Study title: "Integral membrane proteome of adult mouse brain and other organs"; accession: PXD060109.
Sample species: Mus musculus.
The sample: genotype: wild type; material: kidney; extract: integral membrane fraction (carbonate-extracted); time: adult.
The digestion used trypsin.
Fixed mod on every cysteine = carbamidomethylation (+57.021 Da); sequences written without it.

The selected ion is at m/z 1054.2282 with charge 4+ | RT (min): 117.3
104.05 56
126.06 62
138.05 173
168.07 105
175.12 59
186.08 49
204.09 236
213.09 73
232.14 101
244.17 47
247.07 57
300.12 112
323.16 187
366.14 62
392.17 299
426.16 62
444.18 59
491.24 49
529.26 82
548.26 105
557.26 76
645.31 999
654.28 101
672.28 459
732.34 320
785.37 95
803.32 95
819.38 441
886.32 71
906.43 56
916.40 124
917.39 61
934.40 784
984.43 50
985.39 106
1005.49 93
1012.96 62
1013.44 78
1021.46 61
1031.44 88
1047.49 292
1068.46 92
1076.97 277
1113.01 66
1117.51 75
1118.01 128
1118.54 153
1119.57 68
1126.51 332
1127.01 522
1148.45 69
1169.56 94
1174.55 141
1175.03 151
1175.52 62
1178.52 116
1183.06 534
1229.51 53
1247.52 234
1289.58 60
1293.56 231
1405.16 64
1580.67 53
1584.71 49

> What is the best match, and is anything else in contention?
ECCIEGHVYVPHVICNGQVLPDSSGIDMIDSSPGVCGR
Conf.: secure, 99%

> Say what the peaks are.
y6+ = 645.31 | y9+ = 934.40 | b19++ M+1 = 1127.01 | y8+ = 819.38 | b19++ = 1126.51 | y7+ = 732.34 | y3+ = 392.17 | y10+ = 1047.49 | b18++ = 1076.97 | b10+ = 1247.52 | y12+ = 1293.56 | y6++ = 323.16 | b19-H2O++ M+1 = 1118.01 | y9-H2O+ = 916.40 | y11+ = 1178.52 | internal-PDS = 300.12 | b8+ = 985.39 | y5+ = 548.26 | y2+ = 232.14 | b18-NH3++ = 1068.46 | internal-PDSSGI = 557.26 | b19-H2O++ = 1117.51 | internal-PD = 213.09 | b7+ = 886.32 | b9+ = 1148.45 | y1+ = 175.12 | internal-DM = 247.07 | immonium M = 104.05 | b10-H2O+ = 1229.51 | b16++ = 984.43 | y4+ = 491.24

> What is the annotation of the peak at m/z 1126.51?
For m/z 1126.51, the assignment is b19++: the first 19 residues (ECCIEGHVYVPHVICNGQV), charge 2+.

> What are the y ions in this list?
y1, y2, y3, y4, y5, y6, y7, y8, y9, y10, y11 and y12.